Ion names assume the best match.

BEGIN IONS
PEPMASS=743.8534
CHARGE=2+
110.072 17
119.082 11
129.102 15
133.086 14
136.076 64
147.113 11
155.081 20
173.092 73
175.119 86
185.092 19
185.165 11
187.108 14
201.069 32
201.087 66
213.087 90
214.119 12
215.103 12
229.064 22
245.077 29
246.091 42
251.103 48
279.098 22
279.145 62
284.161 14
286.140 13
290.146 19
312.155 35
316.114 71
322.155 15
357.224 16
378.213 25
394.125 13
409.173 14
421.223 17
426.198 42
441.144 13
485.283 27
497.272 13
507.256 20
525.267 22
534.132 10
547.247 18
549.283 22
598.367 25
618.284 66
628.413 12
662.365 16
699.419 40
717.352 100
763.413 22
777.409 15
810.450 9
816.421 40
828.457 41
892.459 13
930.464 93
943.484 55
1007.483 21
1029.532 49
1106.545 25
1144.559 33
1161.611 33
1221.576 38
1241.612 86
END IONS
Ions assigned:
175.119: y(1)
290.146: y(2)
547.247: y(4)
618.284: y(5)
717.352: y(6)
816.421: y(7)
930.464: y(8)
1029.532: y(9)
1144.559: y(10)
1241.612: y(11)
246.091: b(2)
229.064: b(2)-NH3
441.144: b(4)-NH3
312.155: internal PDV
426.198: internal NPDV
525.267: internal PDVNV
Peptide candidates:
#1 MNPDVNVVAQEN[+0.9840]R, probability 0.99
Mods: deamidation on N12
Protein: E1 ubiquitin-activating enzyme (LOC118269427, A0A2H1X2R9)
Residues the ladder does not order: M1-N2, Q10-E11

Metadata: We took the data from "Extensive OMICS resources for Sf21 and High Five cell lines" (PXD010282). Organisms in this study: Spodoptera frugiperda and Trichoplusia ni. Recorded for this sample: strain: Sf21; material: cells; extract: tryptic peptides, high pH reversed-phase prefractionated; method: MaxQuant Andromeda peak list, HCD FTMS. Digestion protease: trypsin. Fragments with a clear isotope pattern were recalculated as singly charged ions.